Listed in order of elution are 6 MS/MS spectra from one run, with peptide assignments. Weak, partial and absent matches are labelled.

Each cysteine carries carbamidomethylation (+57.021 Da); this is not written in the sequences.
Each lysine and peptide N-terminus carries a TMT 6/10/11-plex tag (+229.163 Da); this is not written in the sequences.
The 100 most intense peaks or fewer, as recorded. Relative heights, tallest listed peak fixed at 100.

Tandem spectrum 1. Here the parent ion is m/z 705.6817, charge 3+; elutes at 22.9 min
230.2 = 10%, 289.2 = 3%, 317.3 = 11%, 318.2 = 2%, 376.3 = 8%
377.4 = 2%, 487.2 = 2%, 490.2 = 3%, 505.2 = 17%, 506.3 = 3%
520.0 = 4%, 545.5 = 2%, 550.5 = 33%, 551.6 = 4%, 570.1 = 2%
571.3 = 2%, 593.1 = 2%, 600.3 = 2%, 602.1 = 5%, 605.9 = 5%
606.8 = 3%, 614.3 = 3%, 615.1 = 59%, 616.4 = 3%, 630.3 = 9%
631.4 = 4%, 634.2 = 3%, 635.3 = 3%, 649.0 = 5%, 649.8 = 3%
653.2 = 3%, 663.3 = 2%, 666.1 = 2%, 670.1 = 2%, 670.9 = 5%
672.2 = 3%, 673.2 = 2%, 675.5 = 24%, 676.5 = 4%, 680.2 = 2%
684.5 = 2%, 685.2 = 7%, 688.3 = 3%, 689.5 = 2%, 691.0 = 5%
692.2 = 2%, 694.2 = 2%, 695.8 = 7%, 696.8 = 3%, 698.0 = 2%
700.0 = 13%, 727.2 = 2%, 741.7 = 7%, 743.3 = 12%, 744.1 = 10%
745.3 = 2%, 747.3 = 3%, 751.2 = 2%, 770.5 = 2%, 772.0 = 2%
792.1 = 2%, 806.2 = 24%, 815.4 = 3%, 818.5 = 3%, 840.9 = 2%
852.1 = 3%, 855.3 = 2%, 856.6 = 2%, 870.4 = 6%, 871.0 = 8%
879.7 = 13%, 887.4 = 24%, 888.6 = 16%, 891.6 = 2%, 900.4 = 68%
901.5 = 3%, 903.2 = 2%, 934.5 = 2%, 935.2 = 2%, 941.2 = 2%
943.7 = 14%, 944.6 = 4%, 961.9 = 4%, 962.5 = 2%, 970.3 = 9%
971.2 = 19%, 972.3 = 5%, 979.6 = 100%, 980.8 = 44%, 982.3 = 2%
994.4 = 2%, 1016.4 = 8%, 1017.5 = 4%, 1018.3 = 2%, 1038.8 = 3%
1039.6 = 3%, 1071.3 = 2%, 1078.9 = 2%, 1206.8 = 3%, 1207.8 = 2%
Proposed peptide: SPSEAADEVCALEEK with a sodium ion in place of a proton (+21.982 Da) (unlocalised)
ID confidence: probable
Other contenders: n/a
Protein match: Ran-binding protein 3 (RANBP3, Q9H6Z4)
Fragment ions: a1 at 289.2 | b1 at 317.3 | y1 at 376.3 | y1 M+1 at 377.4 | y2 at 505.2 | y2 M+1 at 506.3 | y8^2+ at 615.1 | y3-18 at 616.4 | b4 at 630.3 | b4 M+1 at 631.4 | parent-18^3+ at 700.0 | y11^2+ at 743.3 | b13^2+ at 806.2 | y5 at 818.5 | b7 at 887.4 | b7 M+1 at 888.6 | y14^2+ at 900.4

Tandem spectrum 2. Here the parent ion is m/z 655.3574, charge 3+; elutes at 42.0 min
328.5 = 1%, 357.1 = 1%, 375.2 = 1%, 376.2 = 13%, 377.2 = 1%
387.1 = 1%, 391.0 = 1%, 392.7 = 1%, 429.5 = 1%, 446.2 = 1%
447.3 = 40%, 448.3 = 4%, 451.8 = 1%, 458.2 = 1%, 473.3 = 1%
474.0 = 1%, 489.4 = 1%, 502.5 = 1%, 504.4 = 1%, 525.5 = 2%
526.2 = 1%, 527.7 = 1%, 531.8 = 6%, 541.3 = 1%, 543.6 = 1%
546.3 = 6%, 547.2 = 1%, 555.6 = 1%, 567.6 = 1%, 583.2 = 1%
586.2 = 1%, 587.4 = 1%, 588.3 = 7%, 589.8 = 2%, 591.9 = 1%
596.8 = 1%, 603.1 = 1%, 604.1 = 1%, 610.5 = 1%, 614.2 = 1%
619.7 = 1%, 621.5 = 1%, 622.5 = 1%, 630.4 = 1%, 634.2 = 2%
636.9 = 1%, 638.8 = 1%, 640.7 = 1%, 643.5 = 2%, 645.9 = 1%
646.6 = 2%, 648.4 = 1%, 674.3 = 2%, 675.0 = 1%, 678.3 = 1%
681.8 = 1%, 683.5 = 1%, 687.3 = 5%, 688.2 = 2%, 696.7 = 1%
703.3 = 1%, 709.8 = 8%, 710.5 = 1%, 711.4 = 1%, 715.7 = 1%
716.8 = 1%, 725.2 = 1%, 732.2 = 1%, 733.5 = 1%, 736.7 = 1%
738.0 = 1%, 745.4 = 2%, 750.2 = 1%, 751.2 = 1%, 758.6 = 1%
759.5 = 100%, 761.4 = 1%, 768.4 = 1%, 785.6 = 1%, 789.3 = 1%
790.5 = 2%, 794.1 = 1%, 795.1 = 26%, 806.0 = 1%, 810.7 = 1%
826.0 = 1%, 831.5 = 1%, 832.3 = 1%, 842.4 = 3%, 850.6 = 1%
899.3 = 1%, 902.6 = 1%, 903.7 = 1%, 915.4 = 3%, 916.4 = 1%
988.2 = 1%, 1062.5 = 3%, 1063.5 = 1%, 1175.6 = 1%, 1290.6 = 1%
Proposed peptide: N(+0.98)DLNPMFLDQVAK
ID confidence: possible
Other contenders: NDLN(+0.98)PMFLDQVAK, possible
The fragments leave the site open.
Protein match: Phospholipase A-2-activating protein (PLAA, Q9Y263)
Fragment ions, taking the likeliest candidate: y1 at 376.2 | y1 M+1 at 377.2 | y2 at 447.3 | y2 M+1 at 448.3 | b7^2+ at 531.8 | y3 at 546.3 | y3 M+1 at 547.2 | b8^2+ at 588.3 | b4 at 687.3 | b4 M+1 at 688.2 | b10^2+ at 709.8 | b11^2+ at 759.5 | b12^2+ at 795.1 | b6 at 915.4 | b6 M+1 at 916.4 | b7 at 1062.5 | b7 M+1 at 1063.5

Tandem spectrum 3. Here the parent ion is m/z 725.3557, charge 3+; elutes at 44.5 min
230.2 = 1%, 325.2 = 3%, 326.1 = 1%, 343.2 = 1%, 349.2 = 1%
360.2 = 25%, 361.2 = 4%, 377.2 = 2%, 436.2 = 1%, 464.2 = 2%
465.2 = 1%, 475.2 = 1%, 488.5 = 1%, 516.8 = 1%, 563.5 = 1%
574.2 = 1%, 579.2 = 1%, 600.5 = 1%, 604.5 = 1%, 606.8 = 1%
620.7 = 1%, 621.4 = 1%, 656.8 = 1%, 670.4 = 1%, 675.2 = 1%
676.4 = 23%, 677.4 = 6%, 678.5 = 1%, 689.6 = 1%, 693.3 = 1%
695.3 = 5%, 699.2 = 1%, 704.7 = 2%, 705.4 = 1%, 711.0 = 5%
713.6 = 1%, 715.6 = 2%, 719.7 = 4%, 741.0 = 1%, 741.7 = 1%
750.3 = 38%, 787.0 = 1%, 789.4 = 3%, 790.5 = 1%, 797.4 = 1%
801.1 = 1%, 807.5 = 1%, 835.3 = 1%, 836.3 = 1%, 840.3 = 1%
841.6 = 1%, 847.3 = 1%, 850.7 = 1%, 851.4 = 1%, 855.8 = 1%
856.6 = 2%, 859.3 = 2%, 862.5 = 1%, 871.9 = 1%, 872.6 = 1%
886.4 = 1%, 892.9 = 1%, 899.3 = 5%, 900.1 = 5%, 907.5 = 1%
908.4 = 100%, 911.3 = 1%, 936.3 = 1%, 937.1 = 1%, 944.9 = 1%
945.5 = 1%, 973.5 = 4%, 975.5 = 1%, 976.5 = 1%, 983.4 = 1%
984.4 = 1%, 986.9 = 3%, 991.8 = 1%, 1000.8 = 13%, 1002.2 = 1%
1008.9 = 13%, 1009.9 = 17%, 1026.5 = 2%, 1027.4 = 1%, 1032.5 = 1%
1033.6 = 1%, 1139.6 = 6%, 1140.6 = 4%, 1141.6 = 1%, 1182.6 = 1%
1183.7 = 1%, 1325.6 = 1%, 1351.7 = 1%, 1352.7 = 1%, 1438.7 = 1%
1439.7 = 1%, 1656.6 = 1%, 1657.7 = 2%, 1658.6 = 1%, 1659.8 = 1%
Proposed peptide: FSPDLWGVSVCTVDGQR with a sodium ion in place of a proton (+21.982 Da) (unlocalised)
ID confidence: probable
Other contenders: n/a
Protein match: Glutaminase kidney isoform, mitochondrial (GLS, O94925)
Fragment ions: y3 at 360.2 | y3 M+1 at 361.2 | b1 at 377.2 | b2 at 464.2 | b2 M+1 at 465.2 | b4 at 676.4 | b4 M+1 at 677.4 | parent-18^3+ at 719.7 | y13^2+ at 750.3 | b5 at 789.4 | b5 M+1 at 790.5 | b14^2+ at 908.4 | b16^2+ at 1000.8

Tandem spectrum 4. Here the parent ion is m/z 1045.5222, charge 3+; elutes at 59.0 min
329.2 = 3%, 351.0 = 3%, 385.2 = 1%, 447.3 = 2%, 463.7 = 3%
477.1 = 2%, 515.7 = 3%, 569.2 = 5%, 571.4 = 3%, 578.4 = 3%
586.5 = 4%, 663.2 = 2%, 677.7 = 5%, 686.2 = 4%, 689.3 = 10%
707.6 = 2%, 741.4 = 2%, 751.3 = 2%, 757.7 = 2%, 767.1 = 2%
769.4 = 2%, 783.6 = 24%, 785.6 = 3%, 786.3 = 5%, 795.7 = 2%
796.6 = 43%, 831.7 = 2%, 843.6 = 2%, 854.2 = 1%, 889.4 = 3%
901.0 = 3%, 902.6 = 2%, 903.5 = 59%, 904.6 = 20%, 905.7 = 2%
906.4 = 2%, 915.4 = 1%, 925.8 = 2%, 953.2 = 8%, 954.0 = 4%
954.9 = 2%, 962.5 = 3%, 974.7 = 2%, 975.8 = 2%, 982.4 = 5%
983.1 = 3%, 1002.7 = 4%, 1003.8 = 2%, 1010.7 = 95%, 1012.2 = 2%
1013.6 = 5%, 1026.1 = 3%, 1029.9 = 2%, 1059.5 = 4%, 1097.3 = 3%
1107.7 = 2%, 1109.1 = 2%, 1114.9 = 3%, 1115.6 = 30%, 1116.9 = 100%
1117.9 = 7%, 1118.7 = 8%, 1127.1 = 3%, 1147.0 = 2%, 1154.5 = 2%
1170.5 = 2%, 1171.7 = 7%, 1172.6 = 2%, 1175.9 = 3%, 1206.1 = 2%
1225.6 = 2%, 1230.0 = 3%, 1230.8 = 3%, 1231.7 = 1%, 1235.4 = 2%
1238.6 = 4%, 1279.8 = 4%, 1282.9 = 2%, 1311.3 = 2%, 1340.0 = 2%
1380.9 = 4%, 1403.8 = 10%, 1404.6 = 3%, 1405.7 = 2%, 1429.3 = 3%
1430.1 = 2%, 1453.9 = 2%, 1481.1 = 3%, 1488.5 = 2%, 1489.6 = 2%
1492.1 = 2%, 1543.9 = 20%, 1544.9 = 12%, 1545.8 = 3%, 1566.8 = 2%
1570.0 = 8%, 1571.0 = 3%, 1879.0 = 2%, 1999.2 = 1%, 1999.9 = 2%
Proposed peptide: VWGNVGTVEWADPIEDPDPEVMAK + a sodium ion in place of a proton (+21.982 Da) (site open)
ID confidence: probable
Other contenders: n/a
Protein match: Heterogeneous nuclear ribonucleoprotein Q (SYNCRIP, O60506)
Fragment ions: b1 at 329.2 | y2 at 447.3 | y3 at 578.4 | y4 at 677.7 | b12^2+ at 783.6 | y14^2+ at 889.4 | y6 at 903.5 | y6 M+1 at 904.6 | b15^2+ at 953.2 | b16^2+ at 1010.7 | b18-18^2+ at 1107.7 | y8 at 1115.6 | b18^2+ at 1116.9 | b9 at 1171.7 | b9 M+1 at 1172.6 | y19^2+ at 1175.9 | y23^2+ at 1403.8 | y12 at 1570.0 | y12 M+1 at 1571.0

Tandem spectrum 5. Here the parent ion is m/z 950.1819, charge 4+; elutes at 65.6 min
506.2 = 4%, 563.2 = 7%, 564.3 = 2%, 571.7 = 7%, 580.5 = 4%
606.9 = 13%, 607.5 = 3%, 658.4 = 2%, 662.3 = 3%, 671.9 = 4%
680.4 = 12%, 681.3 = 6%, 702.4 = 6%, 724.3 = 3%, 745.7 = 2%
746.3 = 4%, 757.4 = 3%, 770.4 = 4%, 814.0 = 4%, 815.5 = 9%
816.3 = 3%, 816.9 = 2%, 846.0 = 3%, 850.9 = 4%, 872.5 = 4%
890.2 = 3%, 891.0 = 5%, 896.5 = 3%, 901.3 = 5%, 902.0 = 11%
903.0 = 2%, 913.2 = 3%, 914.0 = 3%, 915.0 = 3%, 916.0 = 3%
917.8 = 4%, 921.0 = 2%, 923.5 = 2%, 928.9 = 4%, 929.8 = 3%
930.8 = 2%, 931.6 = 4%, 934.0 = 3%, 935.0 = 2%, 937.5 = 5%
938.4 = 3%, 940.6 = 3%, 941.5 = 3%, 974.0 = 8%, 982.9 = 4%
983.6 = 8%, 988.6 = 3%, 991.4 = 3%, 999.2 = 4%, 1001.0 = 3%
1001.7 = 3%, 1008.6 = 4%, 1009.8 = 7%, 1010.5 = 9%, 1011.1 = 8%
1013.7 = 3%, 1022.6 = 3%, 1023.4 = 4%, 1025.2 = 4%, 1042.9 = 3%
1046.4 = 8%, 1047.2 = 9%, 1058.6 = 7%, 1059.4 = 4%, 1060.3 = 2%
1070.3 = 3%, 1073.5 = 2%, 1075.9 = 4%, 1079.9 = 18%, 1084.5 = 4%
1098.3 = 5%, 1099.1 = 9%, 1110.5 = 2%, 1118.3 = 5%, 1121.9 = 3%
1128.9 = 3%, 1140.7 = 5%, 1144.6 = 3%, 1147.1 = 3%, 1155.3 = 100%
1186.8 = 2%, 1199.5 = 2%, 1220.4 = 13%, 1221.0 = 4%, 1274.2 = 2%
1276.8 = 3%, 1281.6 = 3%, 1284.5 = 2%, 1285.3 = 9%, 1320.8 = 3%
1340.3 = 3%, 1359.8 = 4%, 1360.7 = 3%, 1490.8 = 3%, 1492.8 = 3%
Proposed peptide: AGCALLGGETAEMPDMYPPGEYDLAGFAVGAMER plus a sodium ion in place of a proton (+21.982 Da), site not determined
ID confidence: possible
Other contenders: n/a
Fragment ions: y4 at 506.2 | y5 at 563.2 | y5 M+1 at 564.3 | y6 at 662.3 | b12^2+ at 680.4 | b5 at 702.4 | b6 at 815.5 | b6 M+1 at 816.3 | b7 at 872.5 | y9 at 937.5 | y9 M+1 at 938.4 | y18-18^2+ at 974.0 | y18^2+ at 982.9 | y10 at 1008.6 | b18^2+ at 1047.2 | b9 at 1058.6 | b9 M+1 at 1059.4 | y22^2+ at 1220.4 | y23^2+ at 1284.5

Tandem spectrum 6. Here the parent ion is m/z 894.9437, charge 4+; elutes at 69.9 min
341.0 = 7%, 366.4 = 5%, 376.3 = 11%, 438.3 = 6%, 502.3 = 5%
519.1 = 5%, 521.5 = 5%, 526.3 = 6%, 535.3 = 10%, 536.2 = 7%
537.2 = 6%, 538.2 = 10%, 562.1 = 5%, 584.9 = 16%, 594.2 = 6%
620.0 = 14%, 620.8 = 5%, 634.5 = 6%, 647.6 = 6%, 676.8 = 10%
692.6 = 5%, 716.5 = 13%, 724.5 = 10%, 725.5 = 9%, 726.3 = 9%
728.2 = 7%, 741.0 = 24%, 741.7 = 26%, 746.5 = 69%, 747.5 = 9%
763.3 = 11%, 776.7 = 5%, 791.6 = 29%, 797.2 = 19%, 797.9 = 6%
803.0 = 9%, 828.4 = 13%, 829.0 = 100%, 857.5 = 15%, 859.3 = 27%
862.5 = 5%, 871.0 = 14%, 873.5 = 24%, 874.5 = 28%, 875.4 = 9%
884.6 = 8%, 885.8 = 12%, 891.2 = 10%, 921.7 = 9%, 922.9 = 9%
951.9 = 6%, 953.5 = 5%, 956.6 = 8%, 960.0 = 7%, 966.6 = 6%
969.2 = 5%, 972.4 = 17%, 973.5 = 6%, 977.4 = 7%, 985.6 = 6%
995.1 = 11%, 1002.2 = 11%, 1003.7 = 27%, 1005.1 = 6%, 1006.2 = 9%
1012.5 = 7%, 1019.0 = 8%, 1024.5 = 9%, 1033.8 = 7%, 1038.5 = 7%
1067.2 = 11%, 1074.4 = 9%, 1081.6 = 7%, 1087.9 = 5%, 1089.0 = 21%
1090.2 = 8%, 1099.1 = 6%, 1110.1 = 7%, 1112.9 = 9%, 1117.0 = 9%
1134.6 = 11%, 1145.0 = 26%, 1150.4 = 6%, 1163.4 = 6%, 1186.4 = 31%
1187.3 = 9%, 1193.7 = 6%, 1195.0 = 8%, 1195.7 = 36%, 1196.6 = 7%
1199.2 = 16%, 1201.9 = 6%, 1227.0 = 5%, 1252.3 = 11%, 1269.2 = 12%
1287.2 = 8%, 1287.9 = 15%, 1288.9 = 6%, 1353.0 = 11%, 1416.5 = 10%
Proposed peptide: TQDHDENVALEACEFWLTLAEQPICK at M+1
ID confidence: probable
Other contenders: n/a
Chemical formula: C151[13C]8H245N37[15N]2O50S2
Protein match: Transportin-2 (TNPO2, O14787)
Fragment ions: y1 at 376.3 | b7^2+ at 535.3 | b8^2+ at 584.9 | b11^2+ at 741.7 | y4 at 746.5 | y4 M+1 at 747.5 | y5 at 874.5 | y5 M+1 at 875.4 | b14^2+ at 921.7 | y6-18 at 985.6 | b15^2+ at 995.1 | y6 at 1003.7 | y14^2+ at 1012.5 | y16^2+ at 1112.9 | b17^2+ at 1145.0 | b18-18^2+ at 1186.4 | b18^2+ at 1195.0 | b20^2+ at 1287.2

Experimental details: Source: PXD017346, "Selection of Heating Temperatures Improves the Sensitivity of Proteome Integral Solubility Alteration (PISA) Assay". Organism(s): Homo sapiens. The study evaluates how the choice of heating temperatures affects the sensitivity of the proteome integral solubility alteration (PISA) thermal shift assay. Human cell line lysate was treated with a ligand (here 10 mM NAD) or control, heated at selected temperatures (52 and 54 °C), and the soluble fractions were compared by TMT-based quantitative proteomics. Lysates reduced (TCEP), alkylated (iodoacetamide), SP3 on-bead Lys-C/trypsin digestion, TMT labelling, pooling, high-pH reversed-phase fractionation into 24 fractions; LC-MS/MS with FAIMS on Orbitrap Fusion. For digestion, trypsin was used. Spectra were recorded on Orbitrap Fusion using CID fragmentation. Low-resolution MS/MS; allow 0.5 m/z on fragment masses.